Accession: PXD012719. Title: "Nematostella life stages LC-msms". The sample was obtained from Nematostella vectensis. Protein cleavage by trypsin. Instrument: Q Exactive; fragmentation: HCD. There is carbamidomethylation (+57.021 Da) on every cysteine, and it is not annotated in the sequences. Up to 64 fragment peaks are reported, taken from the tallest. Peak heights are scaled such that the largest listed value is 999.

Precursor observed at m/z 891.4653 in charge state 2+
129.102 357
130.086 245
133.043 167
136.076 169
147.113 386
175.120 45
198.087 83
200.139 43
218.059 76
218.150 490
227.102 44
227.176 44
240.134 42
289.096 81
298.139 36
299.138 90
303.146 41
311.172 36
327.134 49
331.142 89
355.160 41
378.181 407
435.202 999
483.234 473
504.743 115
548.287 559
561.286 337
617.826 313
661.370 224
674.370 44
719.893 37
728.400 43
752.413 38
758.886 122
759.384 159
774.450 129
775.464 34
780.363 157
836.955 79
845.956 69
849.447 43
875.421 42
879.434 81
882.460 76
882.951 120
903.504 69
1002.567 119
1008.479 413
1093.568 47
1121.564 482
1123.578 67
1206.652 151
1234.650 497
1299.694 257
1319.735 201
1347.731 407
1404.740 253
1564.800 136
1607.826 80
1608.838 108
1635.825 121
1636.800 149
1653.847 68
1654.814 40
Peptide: YYRPAEVELLLGCAK (99%)
Theoretical neutral mass: 1780.9182 Da
Precursor error: -1.2 ppm
Matched intensity: 87%
Protein: GDP-mannose 4,6-dehydratase (NEMVEDRAFT_v1g248392, A7T0R9)
Residues: 309-323
Fragment ions: y4 435.202 | y5 548.287 | b10 1234.650 | y2 218.150 | b9 1121.564 | b3 483.234 | b8 1008.479 | y3 378.181 | b11 1347.731 | y1 147.113 | y1-H2O 129.102 | b9^2 561.286 | b10^2 617.826 | y12 1299.694 | b12 1404.740 | y1-NH3 130.086 | y6 661.370 | a11 1319.735 | imm. Y 136.076 | imm. C(cam) 133.043 | b6 780.363 | a10 1206.652 | y7 774.450 | b14 1635.825 | precursor-NH3^2 882.951 | y9 1002.567 | b8^2 504.743 | a14 isotope 1608.838 | a2 299.138 | LGC internal 331.142 | b7 879.434 | GCA internal 289.096 | a14 1607.826 | GC internal 218.059 | precursor-H2O^2 882.460 | y8 903.504 | b2 327.134 | a9 1093.568 | LL internal 227.176 | b11^2 674.370 | y2-H2O 200.139 | y13^2 728.400 | y13-NH3^2 719.893 | PAE internal 298.139